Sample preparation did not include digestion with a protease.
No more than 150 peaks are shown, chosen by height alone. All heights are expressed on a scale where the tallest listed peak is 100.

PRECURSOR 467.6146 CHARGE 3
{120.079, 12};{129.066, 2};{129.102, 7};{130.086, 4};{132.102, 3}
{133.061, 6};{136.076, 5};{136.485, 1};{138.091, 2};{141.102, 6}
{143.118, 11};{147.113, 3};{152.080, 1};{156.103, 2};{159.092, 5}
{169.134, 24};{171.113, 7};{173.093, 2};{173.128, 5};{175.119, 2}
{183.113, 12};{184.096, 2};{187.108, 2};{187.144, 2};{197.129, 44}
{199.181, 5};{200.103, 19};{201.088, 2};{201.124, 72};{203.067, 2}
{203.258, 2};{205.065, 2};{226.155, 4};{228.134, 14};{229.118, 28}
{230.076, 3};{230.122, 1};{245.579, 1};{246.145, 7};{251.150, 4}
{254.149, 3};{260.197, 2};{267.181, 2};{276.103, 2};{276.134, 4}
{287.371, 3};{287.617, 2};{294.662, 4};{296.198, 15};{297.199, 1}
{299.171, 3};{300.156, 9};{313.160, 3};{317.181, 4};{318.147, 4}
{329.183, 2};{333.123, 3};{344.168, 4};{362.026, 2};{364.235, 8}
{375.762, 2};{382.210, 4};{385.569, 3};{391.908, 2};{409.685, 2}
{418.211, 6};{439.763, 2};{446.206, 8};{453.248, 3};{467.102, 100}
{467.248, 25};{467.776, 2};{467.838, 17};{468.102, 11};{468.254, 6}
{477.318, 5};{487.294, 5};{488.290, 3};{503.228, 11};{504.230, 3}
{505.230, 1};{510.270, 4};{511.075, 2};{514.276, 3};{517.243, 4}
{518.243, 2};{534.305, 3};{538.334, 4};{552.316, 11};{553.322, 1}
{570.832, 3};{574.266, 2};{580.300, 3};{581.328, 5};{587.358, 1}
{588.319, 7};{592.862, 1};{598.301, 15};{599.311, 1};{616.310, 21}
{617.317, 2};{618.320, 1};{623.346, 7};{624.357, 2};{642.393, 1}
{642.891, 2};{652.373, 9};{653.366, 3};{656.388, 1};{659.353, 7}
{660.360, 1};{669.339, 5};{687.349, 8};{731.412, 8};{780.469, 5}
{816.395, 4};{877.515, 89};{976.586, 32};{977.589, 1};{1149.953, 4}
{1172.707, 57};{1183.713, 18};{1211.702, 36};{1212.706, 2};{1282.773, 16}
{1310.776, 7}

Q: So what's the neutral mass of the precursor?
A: Applying (m/z − 1.00728) × 3 yields 1399.822 Da.

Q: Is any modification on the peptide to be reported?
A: No modifications to list.

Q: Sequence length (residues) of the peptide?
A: 13 residues long.

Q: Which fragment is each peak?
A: [(129.102, "y1-H2O"), (130.086, "y1-NH3"), (136.076, "imm(Y)"), (147.113, "y1"), (201.124, "a2"), (229.118, "b2"), (230.122, "b2 M+1"), (260.197, "y2"), (296.198, "int. PVV"), (297.199, "int. PVV M+1"), (538.334, "y10²⁺"), (581.328, "y5"), (652.373, "y6"), (780.469, "y7"), (877.515, "y8"), (976.586, "y9"), (977.589, "y9 M+1"), (1172.707, "y11")]

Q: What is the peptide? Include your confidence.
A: DLPVVPKATYGLK [99%]